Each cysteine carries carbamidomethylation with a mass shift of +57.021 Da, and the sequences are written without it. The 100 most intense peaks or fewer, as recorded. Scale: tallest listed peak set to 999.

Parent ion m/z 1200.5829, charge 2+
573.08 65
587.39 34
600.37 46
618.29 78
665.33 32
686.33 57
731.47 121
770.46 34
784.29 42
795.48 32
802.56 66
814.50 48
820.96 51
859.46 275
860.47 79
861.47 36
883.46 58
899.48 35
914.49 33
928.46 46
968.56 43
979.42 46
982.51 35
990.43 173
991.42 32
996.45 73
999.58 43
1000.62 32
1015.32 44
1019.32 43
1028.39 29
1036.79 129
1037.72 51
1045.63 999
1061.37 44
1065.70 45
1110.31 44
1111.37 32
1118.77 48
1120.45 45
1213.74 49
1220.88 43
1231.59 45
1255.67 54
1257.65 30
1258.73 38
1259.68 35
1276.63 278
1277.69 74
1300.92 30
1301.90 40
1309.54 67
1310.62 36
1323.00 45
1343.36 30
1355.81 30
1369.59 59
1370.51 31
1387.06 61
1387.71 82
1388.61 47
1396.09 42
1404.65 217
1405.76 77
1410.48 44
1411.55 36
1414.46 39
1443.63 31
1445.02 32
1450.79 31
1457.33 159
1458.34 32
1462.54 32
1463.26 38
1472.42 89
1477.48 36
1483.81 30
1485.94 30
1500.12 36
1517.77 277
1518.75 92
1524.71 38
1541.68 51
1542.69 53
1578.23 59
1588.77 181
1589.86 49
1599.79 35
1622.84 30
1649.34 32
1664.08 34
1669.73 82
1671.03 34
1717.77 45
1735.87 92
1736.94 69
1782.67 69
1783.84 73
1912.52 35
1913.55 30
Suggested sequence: FYPEQFALQNATMGAIEQVDK
Match confidence: very high
Theoretical neutral mass: 2399.1467 Da | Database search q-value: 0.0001 | Protein match: Putative hemagglutinin/hemolysin-related protein (Bd0688, Q6MQ00) | Position in protein: 66-86 | Measured neutral mass: 2399.151 Da
Explained peaks: 618.29 = y5, 731.47 = y6, 859.46 = y8, 990.43 = y9, 1276.63 = y12, 1404.65 = y13, 1517.77 = y14, 1588.77 = y15, 1735.87 = y16, 1045.63 = y19(2+), 665.33 = b5, 883.46 = b7, 996.45 = b8, 1309.54 = b11, 1541.68 = b13, 1669.73 = b15, 600.37 = y5-18, 1387.71 = y13-17, 1717.77 = y16-18, 979.42 = b8-17, 1524.71 = b13-17, 968.56 = a8, 860.47 = y8 M+1, 991.42 = y9 M+1, 1277.69 = y12 M+1, 1310.62 = b11 M+1, 1388.61 = y13-17 M+1, 1405.76 = y13 M+1, 1518.75 = y14 M+1, 1542.69 = b13 M+1, 1589.86 = y15 M+1, 1736.94 = y16 M+1

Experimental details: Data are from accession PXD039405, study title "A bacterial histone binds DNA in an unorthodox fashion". Conditions of this sample: organism: Bdellovibrio bacteriovorus; material: cells; extract: sucrose gradient top fraction (soluble cytosolic proteins); method: LTQ Orbitrap Velos, CID, 120 min stepped gradient. Proteins were subjected to digestion with trypsin. For these spectra the fragmentation method was CID. MS2 resolution: low (0.5 m/z tolerance).